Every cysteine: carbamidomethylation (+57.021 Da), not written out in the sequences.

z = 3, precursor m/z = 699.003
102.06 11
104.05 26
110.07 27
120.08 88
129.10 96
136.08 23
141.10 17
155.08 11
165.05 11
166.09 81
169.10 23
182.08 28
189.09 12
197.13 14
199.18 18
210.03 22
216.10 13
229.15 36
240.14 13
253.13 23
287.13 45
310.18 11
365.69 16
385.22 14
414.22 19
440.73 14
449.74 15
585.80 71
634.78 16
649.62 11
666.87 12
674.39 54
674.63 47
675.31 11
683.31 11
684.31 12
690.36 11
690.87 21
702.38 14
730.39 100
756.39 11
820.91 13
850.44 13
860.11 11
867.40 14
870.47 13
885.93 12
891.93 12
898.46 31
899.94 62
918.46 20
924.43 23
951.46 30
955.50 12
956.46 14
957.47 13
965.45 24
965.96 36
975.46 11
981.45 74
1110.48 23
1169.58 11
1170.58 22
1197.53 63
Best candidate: TSLRGSQPASEGGNARATGMF
Match probability: 0.99
Could also be: none found
Elemental formula: C85H139N29O31S; Protein: Isoform 2 of Zinc finger FYVE domain-containing protein 21 (ZFYVE21, Q9BQ24-2); Position in protein: 183-203; Organism: Homo sapiens; Neutral mass: 2093.987 Da
Ion assignments: y1 166.09, y8 867.40, y9 924.43, y10 981.45, y11 1110.48, y12 1197.53, y13++ 634.78, y14++ 683.31, b2 189.09, b7 730.39, b7++ 365.69, b8++ 414.22, b9 898.46, b9++ 449.74, b17++ 820.91, b19++ 899.94, b20++ 965.45, b9-H2O++ 440.73, b20-H2O++ 956.46, a7 702.38, a9 870.47, internal PA-CO 141.10, internal PA 169.10, internal SQ 216.10, imm. E 102.06, imm. M 104.05, imm. F 120.08

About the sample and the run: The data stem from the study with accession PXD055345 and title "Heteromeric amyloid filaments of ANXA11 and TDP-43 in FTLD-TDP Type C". In terms of species, the sample is from Homo sapiens. Recorded for this sample: material: prefrontal cortex, sarkosyl-insoluble filament extract; clinical group: FTLD-TDP type C; extract: sarkosyl-insoluble, chymotrypsin digest; fraction: 4. For digestion, chymotrypsin was used. Measured on Q Exactive Plus (HCD).